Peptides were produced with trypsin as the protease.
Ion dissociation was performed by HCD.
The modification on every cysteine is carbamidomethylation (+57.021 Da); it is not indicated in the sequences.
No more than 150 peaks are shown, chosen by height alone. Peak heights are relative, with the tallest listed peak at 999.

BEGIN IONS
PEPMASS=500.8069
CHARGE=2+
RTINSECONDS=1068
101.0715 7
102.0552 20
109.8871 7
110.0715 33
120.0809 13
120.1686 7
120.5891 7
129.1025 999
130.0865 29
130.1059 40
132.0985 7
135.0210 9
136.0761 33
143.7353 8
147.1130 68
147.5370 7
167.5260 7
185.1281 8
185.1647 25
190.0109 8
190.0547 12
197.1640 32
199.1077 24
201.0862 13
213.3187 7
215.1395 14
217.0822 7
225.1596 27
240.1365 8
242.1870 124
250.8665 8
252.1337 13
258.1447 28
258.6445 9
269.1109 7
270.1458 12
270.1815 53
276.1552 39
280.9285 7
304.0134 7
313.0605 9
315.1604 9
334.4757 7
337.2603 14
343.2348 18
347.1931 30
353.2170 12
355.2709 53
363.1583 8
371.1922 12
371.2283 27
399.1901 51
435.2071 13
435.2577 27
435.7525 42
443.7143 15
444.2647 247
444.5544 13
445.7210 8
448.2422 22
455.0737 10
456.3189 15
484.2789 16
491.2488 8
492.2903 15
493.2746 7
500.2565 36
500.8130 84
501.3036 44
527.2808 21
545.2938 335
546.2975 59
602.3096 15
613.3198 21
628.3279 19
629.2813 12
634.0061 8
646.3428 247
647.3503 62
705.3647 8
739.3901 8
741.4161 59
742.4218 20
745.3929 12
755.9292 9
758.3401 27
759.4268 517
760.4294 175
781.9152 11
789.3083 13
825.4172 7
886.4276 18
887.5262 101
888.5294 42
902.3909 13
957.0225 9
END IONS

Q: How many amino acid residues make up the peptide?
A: Residue count: 9.

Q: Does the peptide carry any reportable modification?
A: None.

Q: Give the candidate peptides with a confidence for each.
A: IKLTPTAEK - 99%

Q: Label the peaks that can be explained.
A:
m/z 102.06: immonium E
m/z 129.10: y1-H2O
m/z 130.09: y1-NH3
m/z 130.11: y1-H2O isotope
m/z 147.11: y1
m/z 199.11: internal TP
m/z 201.09: internal AE
m/z 215.14: internal LT
m/z 225.16: b2-NH3
m/z 242.19: b2
m/z 252.13: internal PTA-H2O
m/z 258.14: y2-H2O
m/z 270.15: internal PTA
m/z 276.16: y2
m/z 315.16: y6-NH3++
m/z 337.26: b3-H2O
m/z 343.23: internal KLT
m/z 347.19: y3
m/z 355.27: b3
m/z 371.19: internal TPTA
m/z 399.19: internal PTAE
m/z 435.26: y8-H2O++
m/z 435.75: y8-NH3++
m/z 444.26: y8++
m/z 448.24: y4
m/z 456.32: b4
m/z 492.29: precursor-NH3++
m/z 527.28: y5-H2O
m/z 545.29: y5
m/z 546.30: y5 isotope
m/z 628.33: y6-H2O
m/z 646.34: y6
m/z 647.35: y6 isotope
m/z 741.42: y7-H2O
m/z 742.42: y7-H2O isotope
m/z 759.43: y7
m/z 760.43: y7 isotope
m/z 887.53: y8
m/z 888.53: y8 isotope

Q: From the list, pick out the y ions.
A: y1, y2, y3, y4, y5, y6, y7 and y8.

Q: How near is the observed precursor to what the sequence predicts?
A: +2.8 ppm, based on a calculated m/z of 500.8055.

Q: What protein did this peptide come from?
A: Histidine ammonia-lyase (HAL, P42357), residues 136 to 144.

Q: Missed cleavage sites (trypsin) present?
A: Missed sites: 1, after K2.